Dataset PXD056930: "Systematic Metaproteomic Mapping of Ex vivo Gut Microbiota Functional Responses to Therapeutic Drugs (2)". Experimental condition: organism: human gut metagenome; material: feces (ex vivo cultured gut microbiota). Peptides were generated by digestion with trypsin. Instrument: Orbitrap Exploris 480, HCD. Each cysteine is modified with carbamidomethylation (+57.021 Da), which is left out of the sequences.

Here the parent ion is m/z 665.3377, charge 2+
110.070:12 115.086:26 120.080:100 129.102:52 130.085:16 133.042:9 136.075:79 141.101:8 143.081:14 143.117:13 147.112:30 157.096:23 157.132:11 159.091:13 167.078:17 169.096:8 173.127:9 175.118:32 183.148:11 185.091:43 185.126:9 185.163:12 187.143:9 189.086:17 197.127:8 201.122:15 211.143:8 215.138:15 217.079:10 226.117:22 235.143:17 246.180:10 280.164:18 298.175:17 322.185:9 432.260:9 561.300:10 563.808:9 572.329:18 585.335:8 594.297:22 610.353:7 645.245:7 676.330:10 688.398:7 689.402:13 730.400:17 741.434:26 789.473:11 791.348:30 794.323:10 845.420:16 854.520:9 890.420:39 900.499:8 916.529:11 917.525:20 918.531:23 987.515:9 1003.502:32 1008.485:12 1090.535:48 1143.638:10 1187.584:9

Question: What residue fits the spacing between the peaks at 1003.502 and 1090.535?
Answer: The separation is 87.033, consistent with serine (S) at residue mass 87.032.

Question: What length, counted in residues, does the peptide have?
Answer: Number of residues: 12.

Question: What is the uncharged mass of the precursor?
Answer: 1328.661 Da, calculated as (m/z − 1.00728) × 2.

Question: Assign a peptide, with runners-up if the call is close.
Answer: AAPSLVDDEWVK (0.99)

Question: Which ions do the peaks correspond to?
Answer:
- a2, 115.086
- y1-H2O, 129.102
- y1-NH3, 130.085
- b2, 143.081
- y1, 147.112
- imm(W), 159.091
- y2, 246.180
- internal-PSL-H2O, 280.164
- internal-PSL, 298.175
- y3, 432.260
- y4, 561.300
- y10 2+, 594.297
- y5, 676.330
- y6, 791.348
- y7, 890.420
- y8, 1003.502
- y9, 1090.535
- y10, 1187.584